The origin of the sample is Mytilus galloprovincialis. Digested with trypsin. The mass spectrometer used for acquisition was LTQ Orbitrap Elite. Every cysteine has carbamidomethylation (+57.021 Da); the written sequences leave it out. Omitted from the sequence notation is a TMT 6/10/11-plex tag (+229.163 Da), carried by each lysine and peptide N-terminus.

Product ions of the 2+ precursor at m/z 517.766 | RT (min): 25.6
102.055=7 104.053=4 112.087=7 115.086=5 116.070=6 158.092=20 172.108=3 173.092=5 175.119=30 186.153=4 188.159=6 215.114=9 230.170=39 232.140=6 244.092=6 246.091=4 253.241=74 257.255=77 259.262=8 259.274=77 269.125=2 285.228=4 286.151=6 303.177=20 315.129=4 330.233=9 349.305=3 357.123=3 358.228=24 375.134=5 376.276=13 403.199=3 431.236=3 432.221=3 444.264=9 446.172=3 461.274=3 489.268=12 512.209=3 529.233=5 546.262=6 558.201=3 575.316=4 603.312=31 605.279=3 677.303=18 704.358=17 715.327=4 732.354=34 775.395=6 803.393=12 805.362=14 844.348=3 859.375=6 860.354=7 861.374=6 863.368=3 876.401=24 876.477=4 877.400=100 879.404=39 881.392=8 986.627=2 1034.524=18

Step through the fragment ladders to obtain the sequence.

The precursor's neutral mass is 1033.517 Da, given m/z 517.766 and charge 2+.

Starting from water plus a proton (19.018), the y series reads from the C-terminus:
y1 175.119: +156.101 = R
y2 232.140: +57.021 = G
y3 303.177: +71.037 = A
y4 432.221: +129.044 = E
y5 546.262: +114.041 = N
y6 677.303: +131.041 = M
Difference between MH+ and the last y ion: 357.22 = Q with the terminal +229.16

b-ion series, N-terminus onward, starting at 1.007 (a proton):
b1 358.228: +357.221 = Q with the terminal +229.16
b2 489.268: +131.040 = M
b3 603.312: +114.044 = N
b4 732.354: +129.042 = E
b5 803.393: +71.039 = A
Spacing between the final b ion and MH+ minus water: 213.12 = possibly G + R, or N + V

The matched sequence, QMNEAGR, has a theoretical mass of 1033.518 Da.

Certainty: secure
Annotated peaks:
Imm-E	102.055
Imm-M	104.053
Imm-R-NH3	112.087
y1-NH3	158.092
y1	175.119
y2-NH3	215.114
whole tag	230.170
y2	232.140
y3-NH3	286.151
y3	303.177
internal NEA	315.129
a1	330.233
internal MNE-H2O	357.123
b1	358.228
internal MNE	375.134
y4	432.221
internal MNEA	446.172
a2	461.274
b2	489.268
y5-NH3	529.233
y5	546.262
a3	575.316
b3	603.312
y6	677.303
a4	704.358
b4-NH3	715.327
b4	732.354
a5	775.395
b5	803.393
precursor	1034.524